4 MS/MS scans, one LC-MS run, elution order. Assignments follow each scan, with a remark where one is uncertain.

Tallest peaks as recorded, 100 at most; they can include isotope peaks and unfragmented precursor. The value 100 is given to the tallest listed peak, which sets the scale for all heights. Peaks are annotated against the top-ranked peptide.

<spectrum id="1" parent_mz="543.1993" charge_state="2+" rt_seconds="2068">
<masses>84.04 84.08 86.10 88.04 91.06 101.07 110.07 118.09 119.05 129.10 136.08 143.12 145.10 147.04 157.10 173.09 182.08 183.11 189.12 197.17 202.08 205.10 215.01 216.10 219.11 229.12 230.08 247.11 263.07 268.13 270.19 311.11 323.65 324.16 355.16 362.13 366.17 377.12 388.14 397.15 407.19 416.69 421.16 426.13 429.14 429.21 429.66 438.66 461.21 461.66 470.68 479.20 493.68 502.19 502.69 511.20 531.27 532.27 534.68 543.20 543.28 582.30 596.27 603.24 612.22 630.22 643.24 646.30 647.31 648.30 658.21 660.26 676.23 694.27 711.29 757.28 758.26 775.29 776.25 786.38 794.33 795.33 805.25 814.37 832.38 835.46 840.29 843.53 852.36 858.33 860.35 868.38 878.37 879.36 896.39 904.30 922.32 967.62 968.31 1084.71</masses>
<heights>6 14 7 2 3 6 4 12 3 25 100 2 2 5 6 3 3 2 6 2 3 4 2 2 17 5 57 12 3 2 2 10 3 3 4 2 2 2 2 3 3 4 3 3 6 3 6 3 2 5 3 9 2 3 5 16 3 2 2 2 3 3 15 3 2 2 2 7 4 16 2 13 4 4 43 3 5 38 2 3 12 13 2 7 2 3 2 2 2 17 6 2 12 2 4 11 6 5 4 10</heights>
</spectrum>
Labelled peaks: no ion series assigned
Sequence: unassigned

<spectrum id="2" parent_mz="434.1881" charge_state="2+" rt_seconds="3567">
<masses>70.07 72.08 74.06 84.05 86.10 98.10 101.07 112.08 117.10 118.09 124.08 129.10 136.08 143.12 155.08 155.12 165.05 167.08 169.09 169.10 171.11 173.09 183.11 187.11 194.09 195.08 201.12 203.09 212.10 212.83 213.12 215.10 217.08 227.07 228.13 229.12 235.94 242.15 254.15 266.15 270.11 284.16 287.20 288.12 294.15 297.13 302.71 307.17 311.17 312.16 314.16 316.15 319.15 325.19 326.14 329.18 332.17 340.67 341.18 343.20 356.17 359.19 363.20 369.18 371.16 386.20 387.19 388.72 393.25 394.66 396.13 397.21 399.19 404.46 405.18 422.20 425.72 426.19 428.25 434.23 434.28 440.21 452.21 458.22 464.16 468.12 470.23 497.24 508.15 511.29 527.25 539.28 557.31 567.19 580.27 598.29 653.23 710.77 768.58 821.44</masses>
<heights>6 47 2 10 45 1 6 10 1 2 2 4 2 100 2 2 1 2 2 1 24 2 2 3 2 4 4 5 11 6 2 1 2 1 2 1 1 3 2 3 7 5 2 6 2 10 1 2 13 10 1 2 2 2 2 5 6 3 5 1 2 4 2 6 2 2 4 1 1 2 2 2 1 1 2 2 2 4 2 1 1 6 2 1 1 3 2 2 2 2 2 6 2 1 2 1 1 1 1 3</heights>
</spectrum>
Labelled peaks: no ion series assigned
Sequence: unknown

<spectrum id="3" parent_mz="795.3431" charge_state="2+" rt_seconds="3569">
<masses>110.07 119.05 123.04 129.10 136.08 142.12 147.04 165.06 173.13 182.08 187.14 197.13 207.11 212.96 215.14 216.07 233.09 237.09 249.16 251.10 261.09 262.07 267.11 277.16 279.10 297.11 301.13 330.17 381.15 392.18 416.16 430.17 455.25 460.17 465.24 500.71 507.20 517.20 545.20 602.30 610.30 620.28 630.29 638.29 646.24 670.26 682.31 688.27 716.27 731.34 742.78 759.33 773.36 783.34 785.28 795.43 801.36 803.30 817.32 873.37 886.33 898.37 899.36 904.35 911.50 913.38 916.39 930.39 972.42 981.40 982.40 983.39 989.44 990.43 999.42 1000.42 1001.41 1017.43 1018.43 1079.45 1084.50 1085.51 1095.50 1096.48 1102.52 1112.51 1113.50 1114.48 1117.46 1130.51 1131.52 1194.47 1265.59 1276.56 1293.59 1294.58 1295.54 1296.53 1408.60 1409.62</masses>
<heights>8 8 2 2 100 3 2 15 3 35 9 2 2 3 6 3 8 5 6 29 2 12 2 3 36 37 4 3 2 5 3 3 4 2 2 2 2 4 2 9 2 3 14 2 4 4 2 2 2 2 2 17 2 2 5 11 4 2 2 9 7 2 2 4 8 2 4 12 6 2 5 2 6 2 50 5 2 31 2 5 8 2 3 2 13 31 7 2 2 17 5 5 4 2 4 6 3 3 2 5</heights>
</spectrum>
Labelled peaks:
182.08,y1
297.11,y2
460.17,y3
688.27,y11^2+
215.14,b2
330.17,b3
630.29,b5
759.33,b6
873.37,b7
930.39,b8
1017.43,b9
1130.51,b10
1293.59,b11
1408.60,b12
279.10,y2-H2O
1079.45,y9-H2O
197.13,b2-H2O
913.38,b8-NH3
999.42,b9-H2O
500.71,b9-NH3^2+
1112.51,b10-H2O
1276.56,b11-NH3
638.29,b11-H2O^2+
187.14,a2
602.30,a5
989.44,a9
1102.52,a10
1265.59,a11
249.16,int. LY-CO
267.11,int. HE
277.16,int. LY
301.13,int. YH
381.15,int. HEN
392.18,int. LYD
416.16,int. DYH
430.17,int. YHE
517.20,int. TDYH
545.20,int. DYHE
110.07,imm H
136.08,imm Y
1000.42,b9-H2O 13C
1018.43,b9 13C
1113.50,b10-H2O 13C
1131.52,b10 13C
Sequence: ITDYHENGSLYDY
Match confidence: 0.99
Elemental formula: C71H96N16O26 | Explained intensity: 68%

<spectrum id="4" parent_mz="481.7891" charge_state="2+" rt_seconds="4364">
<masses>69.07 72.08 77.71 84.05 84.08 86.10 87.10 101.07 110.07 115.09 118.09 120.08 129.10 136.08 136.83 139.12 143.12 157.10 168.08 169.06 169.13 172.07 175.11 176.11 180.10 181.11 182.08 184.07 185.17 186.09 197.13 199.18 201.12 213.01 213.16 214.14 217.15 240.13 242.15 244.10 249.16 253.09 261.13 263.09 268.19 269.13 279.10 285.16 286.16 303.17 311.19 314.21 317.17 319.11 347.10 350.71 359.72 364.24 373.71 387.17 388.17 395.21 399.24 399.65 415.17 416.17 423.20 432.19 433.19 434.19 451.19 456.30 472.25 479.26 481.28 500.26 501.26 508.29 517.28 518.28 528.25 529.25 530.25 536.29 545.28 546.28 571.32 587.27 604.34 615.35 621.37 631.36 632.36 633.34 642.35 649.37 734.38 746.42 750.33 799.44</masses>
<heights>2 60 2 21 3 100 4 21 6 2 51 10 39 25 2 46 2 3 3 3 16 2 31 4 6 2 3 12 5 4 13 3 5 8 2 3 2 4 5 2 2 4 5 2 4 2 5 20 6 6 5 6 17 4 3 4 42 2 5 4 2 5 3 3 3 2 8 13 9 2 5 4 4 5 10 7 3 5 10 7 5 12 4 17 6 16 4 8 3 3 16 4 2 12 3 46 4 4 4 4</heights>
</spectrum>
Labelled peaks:
118.09,y1
217.15,y2
314.21,y3
364.24,b3
479.26,b4
240.13,b4^2+
536.29,b5
649.37,b6
746.42,b7
373.71,b7^2+
631.36,b6-H2O
199.18,a2
508.29,a5
621.37,a6
423.20,int. LHDG
72.08,imm V
86.10,imm L/I
110.07,imm H
87.10,imm L/I 13C
632.36,b6-H2O 13C
Sequence: LLHDGIPVV
Match confidence: 0.85
Also possible: none of these, 0.15
Elemental formula: C45H75N11O12 | Explained intensity: 36%

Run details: Species: Homo sapiens. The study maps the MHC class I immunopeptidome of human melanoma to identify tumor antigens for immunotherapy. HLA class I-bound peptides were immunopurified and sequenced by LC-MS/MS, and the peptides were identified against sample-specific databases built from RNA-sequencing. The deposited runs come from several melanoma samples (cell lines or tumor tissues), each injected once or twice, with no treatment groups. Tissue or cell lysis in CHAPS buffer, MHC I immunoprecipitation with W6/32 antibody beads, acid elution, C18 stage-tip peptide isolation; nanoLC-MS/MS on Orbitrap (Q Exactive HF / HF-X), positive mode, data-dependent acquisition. Sample details: extract: MHC class I immunoprecipitated peptides. Peptides analyzed as is, no protease digest.